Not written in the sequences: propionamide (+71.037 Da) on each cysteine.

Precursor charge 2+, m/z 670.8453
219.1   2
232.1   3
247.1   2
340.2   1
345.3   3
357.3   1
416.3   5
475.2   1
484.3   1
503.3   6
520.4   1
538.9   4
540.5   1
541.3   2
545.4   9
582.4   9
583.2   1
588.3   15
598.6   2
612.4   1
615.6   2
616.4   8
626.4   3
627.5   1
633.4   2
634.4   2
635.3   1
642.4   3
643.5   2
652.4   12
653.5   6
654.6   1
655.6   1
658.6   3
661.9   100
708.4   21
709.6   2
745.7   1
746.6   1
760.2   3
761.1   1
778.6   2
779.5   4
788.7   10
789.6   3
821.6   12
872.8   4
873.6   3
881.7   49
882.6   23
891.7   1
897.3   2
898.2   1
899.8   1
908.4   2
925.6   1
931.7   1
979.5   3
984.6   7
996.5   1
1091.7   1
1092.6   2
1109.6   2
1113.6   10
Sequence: QVEYLYEALGR
Confidence: firm
Error: -0.9 ppm; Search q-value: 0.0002; Neutral mass: 1339.676 Da; Residues the ladder does not order: Q1-V2, G10-R11
Peak labels: 232.1 y2, 345.3 y3, 416.3 y4, 545.4 y5, 708.4 y6, 821.6 y7, 984.6 y8, 1113.6 y9, 1109.6 b9, 503.3 b4-NH3, 616.4 b5-NH3, 779.5 b6-NH3, 908.4 b7-NH3, 979.5 b8-NH3, 661.9 precursor-H2O 2+, 709.6 y6 isotope

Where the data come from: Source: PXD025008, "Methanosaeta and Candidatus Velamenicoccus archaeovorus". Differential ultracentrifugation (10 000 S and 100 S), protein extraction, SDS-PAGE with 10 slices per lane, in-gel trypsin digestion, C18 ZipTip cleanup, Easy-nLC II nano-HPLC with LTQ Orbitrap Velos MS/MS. Experimental condition: run type: fraction series; organism: Methanosaeta and Candidatus Velamenicoccus archaeovorus (enrichment culture); material: cells; medium: methanogenic medium with limonene as carbon source; extract: 10 000 S pellet (10kS cells); fraction: gel slice 02. The digest was prepared with trypsin. For these measurements the instrument was LTQ Orbitrap Velos and fragmentation was done by CID. The fragment scans are low resolution (about ±0.5 m/z).